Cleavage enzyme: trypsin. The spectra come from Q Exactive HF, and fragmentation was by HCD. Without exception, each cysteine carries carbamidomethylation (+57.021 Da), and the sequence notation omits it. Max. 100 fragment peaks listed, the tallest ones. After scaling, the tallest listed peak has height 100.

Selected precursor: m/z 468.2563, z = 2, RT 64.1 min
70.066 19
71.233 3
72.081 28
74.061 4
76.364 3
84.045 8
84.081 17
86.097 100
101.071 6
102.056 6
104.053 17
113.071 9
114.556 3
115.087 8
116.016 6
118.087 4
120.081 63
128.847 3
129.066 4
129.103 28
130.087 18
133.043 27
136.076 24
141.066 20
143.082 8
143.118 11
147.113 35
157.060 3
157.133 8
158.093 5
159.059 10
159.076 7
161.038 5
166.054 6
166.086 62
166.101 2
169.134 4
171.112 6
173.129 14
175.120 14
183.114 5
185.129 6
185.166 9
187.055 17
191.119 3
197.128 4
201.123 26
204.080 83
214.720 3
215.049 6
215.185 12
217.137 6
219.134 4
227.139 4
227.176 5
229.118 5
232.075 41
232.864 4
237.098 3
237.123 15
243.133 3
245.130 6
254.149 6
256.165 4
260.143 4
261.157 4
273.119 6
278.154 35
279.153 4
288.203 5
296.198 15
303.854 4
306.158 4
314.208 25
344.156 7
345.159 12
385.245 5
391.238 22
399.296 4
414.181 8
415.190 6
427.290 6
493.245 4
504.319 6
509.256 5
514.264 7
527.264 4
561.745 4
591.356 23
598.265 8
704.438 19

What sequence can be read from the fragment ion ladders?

The neutral mass of the precursor (m/z 468.2563, 2+) is 934.498 Da.

y fragments, read from the C-terminus, starting with one water and one proton (19.018):
y1 147.113: +128.095 = K
y2 278.154: +131.041 = M
y3 391.238: +113.084 = L/I
y4 504.319: +113.081 = L/I
y5 591.356: +87.037 = S
y6 704.438: +113.082 = L/I
From the last y ion to the whole peptide (MH+): 231.07 = a gap (could be A + C(+57.02), in either order)

Start at 1.007 (a proton) and follow the b series from the N-terminus:
b2 232.075: +231.068 = a gap (could be A + C(+57.02), in either order)
b3 345.159: +113.084 = L/I

So far the sequence reads [231.068]LSLLMK, with masses in place of the unread parts. Mass does not tell L from I, so L stands for either.

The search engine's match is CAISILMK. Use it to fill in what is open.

231.068 Da is C(cam)A, whose residues add up to 231.068.
Total: 934.498 Da calculated, 934.498 Da from the precursor.

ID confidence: confident
Ion assignments: 84.081 immonium K-17, 86.097 immonium L/I, 104.053 immonium M, 129.103 y1-18, 130.087 y1-17, 133.043 a1, 147.113 y1, 204.080 a2, 232.075 b2, 260.143 y2-18, 278.154 y2, 296.198 int. ISI-18, 314.208 int. ISI, 345.159 b3, 385.245 int. AISI, 391.238 y3, 414.181 b4-18, 427.290 int. ISIL, 504.319 y4, 527.264 b5-18, 591.356 y5, 704.438 y6